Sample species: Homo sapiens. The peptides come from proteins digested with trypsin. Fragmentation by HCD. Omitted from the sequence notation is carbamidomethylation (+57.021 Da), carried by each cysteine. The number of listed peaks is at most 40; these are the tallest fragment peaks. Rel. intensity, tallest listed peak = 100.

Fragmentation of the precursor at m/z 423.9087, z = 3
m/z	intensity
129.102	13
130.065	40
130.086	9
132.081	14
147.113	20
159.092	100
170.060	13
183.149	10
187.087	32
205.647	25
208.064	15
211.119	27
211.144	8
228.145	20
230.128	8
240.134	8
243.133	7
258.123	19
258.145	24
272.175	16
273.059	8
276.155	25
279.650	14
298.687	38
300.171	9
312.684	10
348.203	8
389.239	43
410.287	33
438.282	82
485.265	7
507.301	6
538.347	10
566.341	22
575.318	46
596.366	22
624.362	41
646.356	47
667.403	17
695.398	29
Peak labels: 147.113 = y1 +K, 276.155 = y2 +Q[+0.9840], 389.239 = y3 +L, 575.318 = y4 +W, 646.356 = y5 +A, 228.145 = b2 +AR, 438.282 = b4 +PL, 624.362 = b5 +W, 312.684 = b5^2, 695.398 = b6 +A, 348.203 = b6^2, 129.102 = y1-H2O, 130.086 = y1-NH3, 258.145 = y2-H2O, 279.650 = y4-NH3^2, 211.119 = b2-NH3, 410.287 = a4, 596.366 = a5, 667.403 = a6, 183.149 = int. PL-CO, 211.144 = int. PL, 230.128 = int. WA-CO, 243.133 = int. LQ[+0.9840], 258.123 = int. WA, 272.175 = int. LW-CO, 300.171 = int. LW, 159.092 = imm. W
Candidate peptides:
1. ARPLWAWLQ[+0.9840]K, 0.99
Chemical formula: C62H92N16O13
Calculated mass: 1268.7030 Da
Mass error: +1.0 ppm
Observed mass: 1268.704 Da